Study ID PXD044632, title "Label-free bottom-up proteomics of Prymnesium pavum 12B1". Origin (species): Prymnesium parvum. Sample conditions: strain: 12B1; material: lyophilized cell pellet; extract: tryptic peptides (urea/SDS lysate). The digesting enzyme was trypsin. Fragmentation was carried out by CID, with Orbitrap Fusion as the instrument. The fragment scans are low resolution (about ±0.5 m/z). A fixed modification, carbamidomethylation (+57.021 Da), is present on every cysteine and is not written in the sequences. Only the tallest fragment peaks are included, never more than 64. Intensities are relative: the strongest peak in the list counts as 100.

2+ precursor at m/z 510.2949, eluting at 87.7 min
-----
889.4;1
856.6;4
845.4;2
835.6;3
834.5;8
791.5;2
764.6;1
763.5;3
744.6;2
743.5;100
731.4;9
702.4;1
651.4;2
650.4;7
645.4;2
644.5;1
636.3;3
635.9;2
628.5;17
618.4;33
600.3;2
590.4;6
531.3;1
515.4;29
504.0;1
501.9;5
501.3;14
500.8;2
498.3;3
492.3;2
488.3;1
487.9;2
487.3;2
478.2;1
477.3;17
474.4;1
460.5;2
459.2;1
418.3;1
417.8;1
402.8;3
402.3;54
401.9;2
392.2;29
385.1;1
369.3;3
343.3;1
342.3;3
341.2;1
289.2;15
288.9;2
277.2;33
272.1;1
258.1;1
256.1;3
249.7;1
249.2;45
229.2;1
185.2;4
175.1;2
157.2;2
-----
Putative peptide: YLDLILNR
P(correct): 99%
Not ruled out: nothing close
Elemental formula: C47H78N12O13
Mass error: -5.8 ppm
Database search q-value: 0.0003
Source protein: Lysine--tRNA ligase (AB1Y20_018299, A0AB34JPL7)
Protein's organism: Prymnesium parvum
Precursor neutral mass: 1018.575 Da
Peak annotations: y1-H2O+ (157.2) | a2+ (249.2) | b2+ (277.2) | y2+ (289.2) | b3+ (392.2) | y3+ (402.3) | a4+ (477.3) | b4-H2O+ (487.3) | y4-NH3+ (498.3) | p-H2O++ (501.3) | y4+ (515.4) | a5+ (590.4) | b5+ (618.4) | y5+ (628.5) | b6+ (731.4) | y6+ (743.5) | y6+ 13C (744.6) | y7+ (856.6)